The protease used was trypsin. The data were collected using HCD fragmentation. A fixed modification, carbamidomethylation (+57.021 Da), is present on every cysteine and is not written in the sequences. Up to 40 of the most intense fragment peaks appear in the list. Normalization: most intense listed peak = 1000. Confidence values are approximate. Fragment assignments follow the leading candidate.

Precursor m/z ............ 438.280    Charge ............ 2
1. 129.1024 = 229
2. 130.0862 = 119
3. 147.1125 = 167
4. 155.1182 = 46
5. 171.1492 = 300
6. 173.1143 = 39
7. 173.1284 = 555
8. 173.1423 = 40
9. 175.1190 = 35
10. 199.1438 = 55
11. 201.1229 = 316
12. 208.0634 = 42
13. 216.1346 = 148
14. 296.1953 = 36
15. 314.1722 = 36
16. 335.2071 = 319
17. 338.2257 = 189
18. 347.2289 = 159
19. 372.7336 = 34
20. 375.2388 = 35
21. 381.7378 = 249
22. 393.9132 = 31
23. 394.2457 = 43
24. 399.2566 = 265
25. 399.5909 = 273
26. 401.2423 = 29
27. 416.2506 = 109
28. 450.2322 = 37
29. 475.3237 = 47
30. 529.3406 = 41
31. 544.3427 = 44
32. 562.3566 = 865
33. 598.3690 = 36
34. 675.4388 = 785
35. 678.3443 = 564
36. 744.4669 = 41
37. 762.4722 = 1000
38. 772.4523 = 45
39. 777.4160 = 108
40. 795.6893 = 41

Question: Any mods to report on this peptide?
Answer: Modifications to report: none.

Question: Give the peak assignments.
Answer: 147.1125 [y1], 347.2289 [y3], 475.3237 [y4], 562.3566 [y5], 675.4388 [y6], 338.2257 [y6²⁺], 762.4722 [y7], 381.7378 [y7²⁺], 201.1229 [b2], 401.2423 [b4], 529.3406 [b5], 129.1024 [y1-H2O], 130.0862 [y1-NH3], 544.3427 [y5-H2O], 744.4669 [y7-H2O], 372.7336 [y7-H2O²⁺], 296.1953 [b3-H2O], 173.1284 [a2], 216.1346 [internal SK], 416.2506 [internal SISK]

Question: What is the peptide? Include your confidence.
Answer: LSISKSLK (99%)

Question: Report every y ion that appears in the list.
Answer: y1, y3, y4, y5, y6 and y7.

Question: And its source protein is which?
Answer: Caveolae-associated protein 1 (CAVIN1, Q6NZI2), residues 166 to 173.